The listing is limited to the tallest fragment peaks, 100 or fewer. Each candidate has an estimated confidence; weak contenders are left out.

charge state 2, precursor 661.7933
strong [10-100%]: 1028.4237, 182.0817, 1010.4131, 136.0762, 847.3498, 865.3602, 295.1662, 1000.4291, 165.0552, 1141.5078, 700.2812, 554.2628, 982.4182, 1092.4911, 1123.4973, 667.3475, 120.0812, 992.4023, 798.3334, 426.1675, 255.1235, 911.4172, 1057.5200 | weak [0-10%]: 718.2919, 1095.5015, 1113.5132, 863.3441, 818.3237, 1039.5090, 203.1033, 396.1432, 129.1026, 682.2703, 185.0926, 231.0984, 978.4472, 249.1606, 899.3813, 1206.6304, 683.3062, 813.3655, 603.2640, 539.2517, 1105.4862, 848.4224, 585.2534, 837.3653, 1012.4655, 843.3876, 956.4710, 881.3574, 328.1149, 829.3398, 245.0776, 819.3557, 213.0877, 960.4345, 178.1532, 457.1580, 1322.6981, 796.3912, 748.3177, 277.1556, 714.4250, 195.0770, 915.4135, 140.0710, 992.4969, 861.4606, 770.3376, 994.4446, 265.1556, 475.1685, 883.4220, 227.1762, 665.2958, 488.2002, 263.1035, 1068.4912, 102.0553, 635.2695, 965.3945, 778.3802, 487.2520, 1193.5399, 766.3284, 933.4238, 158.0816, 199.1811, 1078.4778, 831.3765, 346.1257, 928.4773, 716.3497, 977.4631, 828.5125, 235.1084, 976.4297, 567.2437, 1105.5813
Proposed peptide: ETDEKDFYLY [99%]
Modified residues: none; Calculated mass: 1321.5714 Da; Error: +0.5 ppm; Species: Homo sapiens; Neutral mass: 1321.572 Da
Labelled peaks: 182.0817 y1; 295.1662 y2; 848.4224 y6; 977.4631 y7; 1092.4911 y8; 1193.5399 y9; 231.0984 b2; 346.1257 b3; 475.1685 b4; 603.2640 b5; 718.2919 b6; 865.3602 b7; 1028.4237 b8; 1141.5078 b9; 277.1556 y2-H2O; 960.4345 y7-NH3; 213.0877 b2-H2O; 328.1149 b3-H2O; 457.1580 b4-H2O; 585.2534 b5-H2O; 700.2812 b6-H2O; 847.3498 b7-H2O; 1010.4131 b8-H2O; 1123.4973 b9-H2O; 102.0553 a1; 203.1033 a2; 837.3653 a7; 1000.4291 a8; 1113.5132 a9; 235.1084 int DF-CO; 245.0776 int DE; 263.1035 int DF; 426.1675 int DFY; 488.2002 int DEKD; 539.2517 int DFYL; 554.2628 int KDFY; 120.0812 Imm-F; 136.0762 Imm-Y

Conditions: Species sampled: Homo sapiens. Sample details: strain: HCT116; material: colon cancer cells. Proteolytic digestion was not part of the sample preparation. The data come from Orbitrap Fusion Lumos.